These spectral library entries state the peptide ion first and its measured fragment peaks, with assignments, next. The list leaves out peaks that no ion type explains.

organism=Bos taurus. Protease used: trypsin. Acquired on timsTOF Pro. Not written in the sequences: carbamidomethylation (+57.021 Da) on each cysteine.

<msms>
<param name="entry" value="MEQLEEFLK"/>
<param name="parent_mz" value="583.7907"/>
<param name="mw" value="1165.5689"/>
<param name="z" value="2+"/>
<peaks>
<ion mz="233.097" intensity="188" annotation="a2"/>
<ion mz="243.135" intensity="89" annotation="int. LE"/>
<ion mz="260.199" intensity="98" annotation="y2"/>
<ion mz="354.166" intensity="36" annotation="int. LEE-18"/>
<ion mz="371.133" intensity="37" annotation="b3-18"/>
<ion mz="372.122" intensity="94" annotation="b3-17"/>
<ion mz="372.173" intensity="99" annotation="int. LEE"/>
<ion mz="389.148" intensity="293" annotation="b3"/>
<ion mz="406.157" intensity="107" annotation="int. EEF"/>
<ion mz="407.262" intensity="66" annotation="y3"/>
<ion mz="518.295" intensity="110" annotation="y4-18"/>
<ion mz="519.240" intensity="152" annotation="int. LEEF"/>
<ion mz="536.305" intensity="480" annotation="y4"/>
<ion mz="647.337" intensity="100" annotation="y5-18"/>
<ion mz="665.350" intensity="451" annotation="y5"/>
<ion mz="760.419" intensity="91" annotation="y6-18"/>
<ion mz="778.431" intensity="1000" annotation="y6"/>
<ion mz="888.466" intensity="868" annotation="y7-18"/>
<ion mz="906.487" intensity="804" annotation="y7"/>
<ion mz="1035.532" intensity="628" annotation="y8"/>
</peaks>
</msms>
Estimated probability: 0.99

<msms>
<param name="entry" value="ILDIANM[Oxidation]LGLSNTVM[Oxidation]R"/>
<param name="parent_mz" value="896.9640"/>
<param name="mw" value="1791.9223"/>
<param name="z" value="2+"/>
<peaks>
<ion mz="322.155" intensity="44" annotation="y2"/>
<ion mz="342.200" intensity="221" annotation="b3"/>
<ion mz="413.235" intensity="48" annotation="int. LDIA"/>
<ion mz="455.284" intensity="142" annotation="b4"/>
<ion mz="522.268" intensity="68" annotation="y4"/>
<ion mz="526.321" intensity="165" annotation="b5"/>
<ion mz="636.312" intensity="217" annotation="y5"/>
<ion mz="640.361" intensity="74" annotation="b6"/>
<ion mz="659.343" intensity="83" annotation="y6-64"/>
<ion mz="669.816" intensity="35" annotation="y12^2"/>
<ion mz="723.341" intensity="294" annotation="y6"/>
<ion mz="787.397" intensity="298" annotation="b7"/>
<ion mz="836.423" intensity="69" annotation="y7"/>
<ion mz="864.958" intensity="49" annotation="precursor-64^2"/>
<ion mz="893.445" intensity="382" annotation="y8"/>
<ion mz="942.536" intensity="98" annotation="y9-64"/>
<ion mz="957.496" intensity="53" annotation="b9"/>
<ion mz="1006.531" intensity="241" annotation="y9"/>
<ion mz="1070.584" intensity="106" annotation="b10"/>
<ion mz="1153.566" intensity="213" annotation="y10"/>
<ion mz="1267.620" intensity="180" annotation="y11"/>
<ion mz="1338.636" intensity="213" annotation="y12"/>
<ion mz="1679.819" intensity="120" annotation="y15"/>
<ion mz="1792.922" intensity="1000" annotation="precursor"/>
</peaks>
</msms>
Estimated probability: 0.99